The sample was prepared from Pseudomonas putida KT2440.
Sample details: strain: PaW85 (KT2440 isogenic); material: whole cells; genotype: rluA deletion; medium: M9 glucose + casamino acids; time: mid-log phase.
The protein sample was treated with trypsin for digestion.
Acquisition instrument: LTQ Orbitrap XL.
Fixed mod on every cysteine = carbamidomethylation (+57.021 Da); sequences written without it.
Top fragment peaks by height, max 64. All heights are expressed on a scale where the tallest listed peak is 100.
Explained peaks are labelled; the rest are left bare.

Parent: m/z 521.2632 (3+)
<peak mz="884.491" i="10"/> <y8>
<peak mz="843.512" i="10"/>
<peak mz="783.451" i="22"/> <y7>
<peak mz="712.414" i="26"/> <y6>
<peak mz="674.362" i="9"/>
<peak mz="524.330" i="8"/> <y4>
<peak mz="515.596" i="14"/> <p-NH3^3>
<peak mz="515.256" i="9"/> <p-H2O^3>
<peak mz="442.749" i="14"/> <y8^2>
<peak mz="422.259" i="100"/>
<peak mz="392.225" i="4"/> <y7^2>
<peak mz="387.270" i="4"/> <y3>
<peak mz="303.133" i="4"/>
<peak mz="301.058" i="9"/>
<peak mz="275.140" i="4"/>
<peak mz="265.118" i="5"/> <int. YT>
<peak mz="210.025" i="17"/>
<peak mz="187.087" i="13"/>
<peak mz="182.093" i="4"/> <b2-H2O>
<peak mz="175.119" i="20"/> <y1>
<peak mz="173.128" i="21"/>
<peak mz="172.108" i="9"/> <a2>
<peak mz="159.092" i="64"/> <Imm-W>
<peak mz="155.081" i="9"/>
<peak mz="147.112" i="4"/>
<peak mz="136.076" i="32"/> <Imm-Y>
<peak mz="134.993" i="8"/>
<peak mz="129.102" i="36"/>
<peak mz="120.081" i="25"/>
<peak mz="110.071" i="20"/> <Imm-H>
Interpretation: QAWEYTASTHLVR [99%]
Molecular formula: C70H104N20O21
Precursor error: -0.5 ppm
Protein match: VWA domain-containing protein (PP_4574, Q88E92)
Protein positions: 356-368
Protein's organism: Pseudomonas putida
Neutral mass: 1560.768 Da
Stretches of unproven order: Q1-Y5, S8-T9, L11-V12